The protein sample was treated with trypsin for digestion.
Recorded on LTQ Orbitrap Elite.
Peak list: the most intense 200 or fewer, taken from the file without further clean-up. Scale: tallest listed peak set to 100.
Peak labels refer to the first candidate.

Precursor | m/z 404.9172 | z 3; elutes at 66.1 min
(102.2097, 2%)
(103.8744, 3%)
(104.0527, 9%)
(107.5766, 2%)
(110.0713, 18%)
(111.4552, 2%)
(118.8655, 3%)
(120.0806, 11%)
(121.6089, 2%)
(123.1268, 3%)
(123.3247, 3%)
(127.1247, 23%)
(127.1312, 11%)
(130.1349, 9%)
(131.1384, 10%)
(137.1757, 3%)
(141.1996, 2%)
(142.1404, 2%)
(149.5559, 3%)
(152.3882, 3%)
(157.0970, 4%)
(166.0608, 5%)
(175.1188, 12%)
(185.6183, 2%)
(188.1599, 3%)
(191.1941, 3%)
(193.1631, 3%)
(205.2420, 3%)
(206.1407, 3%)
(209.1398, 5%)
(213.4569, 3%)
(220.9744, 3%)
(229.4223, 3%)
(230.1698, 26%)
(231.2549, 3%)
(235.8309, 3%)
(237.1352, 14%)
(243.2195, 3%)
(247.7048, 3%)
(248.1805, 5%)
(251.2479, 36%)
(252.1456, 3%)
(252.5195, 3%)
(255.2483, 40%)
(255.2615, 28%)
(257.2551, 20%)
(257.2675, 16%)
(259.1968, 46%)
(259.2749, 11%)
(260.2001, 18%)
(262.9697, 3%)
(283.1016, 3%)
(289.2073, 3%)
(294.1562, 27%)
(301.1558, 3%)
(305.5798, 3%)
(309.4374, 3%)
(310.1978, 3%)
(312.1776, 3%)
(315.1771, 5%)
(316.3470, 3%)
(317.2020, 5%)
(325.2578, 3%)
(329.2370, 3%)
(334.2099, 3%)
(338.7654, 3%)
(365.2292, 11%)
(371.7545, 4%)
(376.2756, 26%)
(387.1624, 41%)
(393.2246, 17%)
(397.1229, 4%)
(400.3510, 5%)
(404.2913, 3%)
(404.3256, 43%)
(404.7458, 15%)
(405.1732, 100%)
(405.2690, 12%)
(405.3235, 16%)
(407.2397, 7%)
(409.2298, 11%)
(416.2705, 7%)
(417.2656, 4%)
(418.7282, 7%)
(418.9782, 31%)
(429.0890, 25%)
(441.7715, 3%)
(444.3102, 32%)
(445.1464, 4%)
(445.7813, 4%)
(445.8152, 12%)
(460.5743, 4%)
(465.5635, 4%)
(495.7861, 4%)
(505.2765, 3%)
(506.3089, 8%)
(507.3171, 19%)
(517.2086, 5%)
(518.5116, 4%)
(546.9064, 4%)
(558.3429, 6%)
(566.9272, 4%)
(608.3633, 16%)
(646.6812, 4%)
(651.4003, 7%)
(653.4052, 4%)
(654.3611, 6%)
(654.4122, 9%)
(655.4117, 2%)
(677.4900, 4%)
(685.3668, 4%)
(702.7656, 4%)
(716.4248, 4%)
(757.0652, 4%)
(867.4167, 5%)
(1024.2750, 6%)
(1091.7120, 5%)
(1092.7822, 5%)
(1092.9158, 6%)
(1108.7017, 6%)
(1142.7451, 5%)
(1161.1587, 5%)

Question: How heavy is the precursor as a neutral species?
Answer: Multiplying (m/z − 1.00728) by 3 gives a neutral mass of 1211.730 Da.

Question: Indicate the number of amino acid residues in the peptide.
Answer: The peptide has 9 residues.

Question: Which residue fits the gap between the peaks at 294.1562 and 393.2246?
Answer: Difference 99.0684, in line with valine (V) (residue mass 99.0684).

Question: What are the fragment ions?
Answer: imm. M 104.05, imm. H 110.07, reporter ion 127.12, reporter ion 127.13, reporter ion 130.13, reporter ion 131.14, a2 209.14, whole tag 230.17, b2 237.14, b3 294.16, a4 365.23, y1 376.28, b4 393.22, b5 506.31, y2 507.32, y3 608.36

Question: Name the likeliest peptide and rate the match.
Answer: VHGVIVTMK[+229.1629]
ID confidence: secure, 99%
Alternative assignments: nothing close

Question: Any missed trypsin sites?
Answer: None were missed.

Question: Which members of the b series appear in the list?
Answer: b2, b3, b4 and b5.

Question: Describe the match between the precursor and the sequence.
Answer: Taking 404.9160 as the calculated m/z, the error equals +2.9 ppm.